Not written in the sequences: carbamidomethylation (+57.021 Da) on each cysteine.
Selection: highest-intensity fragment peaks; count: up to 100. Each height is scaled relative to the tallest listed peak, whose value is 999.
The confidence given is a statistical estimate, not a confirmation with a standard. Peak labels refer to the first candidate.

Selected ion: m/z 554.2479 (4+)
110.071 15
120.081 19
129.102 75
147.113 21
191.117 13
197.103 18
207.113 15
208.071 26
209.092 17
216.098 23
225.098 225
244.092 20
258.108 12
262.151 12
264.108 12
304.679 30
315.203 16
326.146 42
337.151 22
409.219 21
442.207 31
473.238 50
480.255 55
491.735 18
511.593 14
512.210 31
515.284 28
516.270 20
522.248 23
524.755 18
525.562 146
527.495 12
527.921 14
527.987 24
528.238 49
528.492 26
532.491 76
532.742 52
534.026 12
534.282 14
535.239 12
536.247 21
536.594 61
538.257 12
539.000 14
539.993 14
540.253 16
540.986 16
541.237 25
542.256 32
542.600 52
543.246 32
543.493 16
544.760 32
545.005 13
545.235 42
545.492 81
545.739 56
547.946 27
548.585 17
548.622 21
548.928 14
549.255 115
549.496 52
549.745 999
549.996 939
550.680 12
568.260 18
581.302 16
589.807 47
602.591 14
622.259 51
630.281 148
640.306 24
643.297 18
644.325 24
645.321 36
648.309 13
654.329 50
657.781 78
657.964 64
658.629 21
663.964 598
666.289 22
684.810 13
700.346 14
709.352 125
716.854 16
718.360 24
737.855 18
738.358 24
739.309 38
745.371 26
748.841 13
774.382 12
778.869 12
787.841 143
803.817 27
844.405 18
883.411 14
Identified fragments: 262.151 y_2 | 409.219 y_3 | 480.255 y_4 | 304.679 y_5++ | 883.411 y_7 | 442.207 y_7++ | 622.259 y_10++ | 657.781 y_11++ | 739.309 y_12++ | 787.841 y_13++ | 525.562 y_13+++ | 568.260 y_14+++ | 630.281 y_16+++ | 663.964 y_17+++ | 532.491 y_18++++ | 225.098 b_2 | 326.146 b_3 | 512.210 b_5 | 640.306 b_6 | 666.289 b_12++ | 803.817 b_14++ | 602.591 b_16+++ | 197.103 a_2 | 549.745 prec-H2O++++ | 549.996 prec-NH3++++ | 110.071 immonium H | 120.081 immonium F | 532.742 y_18++++ 13C
Suggested sequence: SHTGEKPYACAECDKAFSR (very strong)
Elemental formula: C92H140N28O32S2; Share of listed intensity explained: 66%; Order not fixed by the main ion series: G4-E5, C10-E12, C13-D14, S18-R19

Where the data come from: Sample conditions: run type: standard. These are HCD spectra. No biological sample was used; the peptides were synthesised.